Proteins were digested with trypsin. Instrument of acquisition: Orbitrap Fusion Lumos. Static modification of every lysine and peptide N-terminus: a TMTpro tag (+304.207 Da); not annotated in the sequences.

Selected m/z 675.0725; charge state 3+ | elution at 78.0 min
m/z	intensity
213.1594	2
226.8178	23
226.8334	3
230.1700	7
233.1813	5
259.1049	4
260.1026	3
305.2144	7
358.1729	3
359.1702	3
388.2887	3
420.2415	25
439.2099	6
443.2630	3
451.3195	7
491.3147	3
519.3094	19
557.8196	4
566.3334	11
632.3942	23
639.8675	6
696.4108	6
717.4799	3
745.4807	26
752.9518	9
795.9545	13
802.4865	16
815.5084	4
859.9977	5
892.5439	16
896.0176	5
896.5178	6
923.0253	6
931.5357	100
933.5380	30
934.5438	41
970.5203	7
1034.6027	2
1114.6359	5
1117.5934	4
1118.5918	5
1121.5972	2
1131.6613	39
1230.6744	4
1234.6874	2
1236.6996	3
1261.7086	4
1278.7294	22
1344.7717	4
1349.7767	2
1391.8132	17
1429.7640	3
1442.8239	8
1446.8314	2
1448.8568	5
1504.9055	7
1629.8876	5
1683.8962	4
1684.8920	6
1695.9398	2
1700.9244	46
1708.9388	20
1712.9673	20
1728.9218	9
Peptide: DVILFPAMRPQK (99%)
Modifications: only the fixed ones | Formula: C81[13C]14H157N19[15N]4O22S | Precursor mass error: +0.6 ppm | Cleavages seen: 7 of 11 | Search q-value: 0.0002 | Observed mass: 2022.196 Da | Order taken from the database: A7-Q11
Interpreted peaks:
* 305.2144 = whole tag
* 420.2415 = b1
* 451.3195 = y1
* 491.3147 = a2
* 519.3094 = b2
* 557.8196 = y7-NH3²⁺
* 566.3334 = y7²⁺
* 632.3942 = b3
* 639.8675 = y8²⁺
* 696.4108 = y9²⁺
* 717.4799 = a4
* 745.4807 = b4
* 752.9518 = y10²⁺
* 802.4865 = y11²⁺
* 815.5084 = y4-NH3
* 892.5439 = b5
* 1034.6027 = y6
* 1114.6359 = y7-NH3
* 1131.6613 = y7
* 1261.7086 = y8-NH3
* 1278.7294 = y8
* 1391.8132 = y9
* 1504.9055 = y10